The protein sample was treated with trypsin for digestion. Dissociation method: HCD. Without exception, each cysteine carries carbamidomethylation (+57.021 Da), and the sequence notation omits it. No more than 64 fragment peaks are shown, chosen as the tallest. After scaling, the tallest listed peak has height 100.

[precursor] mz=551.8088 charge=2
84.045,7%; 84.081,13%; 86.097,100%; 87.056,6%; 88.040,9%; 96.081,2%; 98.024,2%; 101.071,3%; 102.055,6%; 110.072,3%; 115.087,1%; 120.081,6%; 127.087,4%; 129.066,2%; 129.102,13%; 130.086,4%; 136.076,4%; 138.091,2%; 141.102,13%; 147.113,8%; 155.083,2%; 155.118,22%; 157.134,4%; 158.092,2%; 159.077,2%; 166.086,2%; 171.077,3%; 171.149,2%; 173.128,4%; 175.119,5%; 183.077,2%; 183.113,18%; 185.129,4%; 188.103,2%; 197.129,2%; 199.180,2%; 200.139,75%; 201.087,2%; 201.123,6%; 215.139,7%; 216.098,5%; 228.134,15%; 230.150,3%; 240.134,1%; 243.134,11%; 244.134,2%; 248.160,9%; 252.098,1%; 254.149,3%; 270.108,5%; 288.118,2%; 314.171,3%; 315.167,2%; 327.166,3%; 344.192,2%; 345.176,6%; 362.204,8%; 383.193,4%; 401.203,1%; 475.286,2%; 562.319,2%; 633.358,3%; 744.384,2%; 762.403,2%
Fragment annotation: y1 147.113 | y2 248.160 | y3 362.204 | y4 475.286 | y5 562.319 | y6 633.358 | y7 762.403 | b2 228.134 | y1-H2O 129.102 | y1-NH3 130.086 | y2-H2O 230.150 | y3-H2O 344.192 | y3-NH3 345.176 | y7-H2O 744.384 | a1 87.056 | a2 200.139 | AS internal 159.077 | SL-CO internal 173.128 | EA-H2O internal 183.077 | SL-H2O internal 183.113 | NT-CO internal 188.103 | EA internal 201.087 | SL internal 201.123 | LE-CO internal 215.139 | NT internal 216.098 | LE internal 243.134 | EAS-H2O internal 270.108 | EAS internal 288.118 | LEA internal 314.171 | SLN internal 315.167 | LEAS internal 401.203 | E-H2O immonium 84.045 | K-NH3 immonium 84.081 | L/I immonium 86.097 | E immonium 102.055
Peptide candidates:
1) NILEASLNTK, firm
PTMs: none
Elemental formula: C47H83N13O17
Intensity explained: 76%
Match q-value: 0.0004
Observed mass: 1101.603 Da
Residues the ladder does not order: N1-I2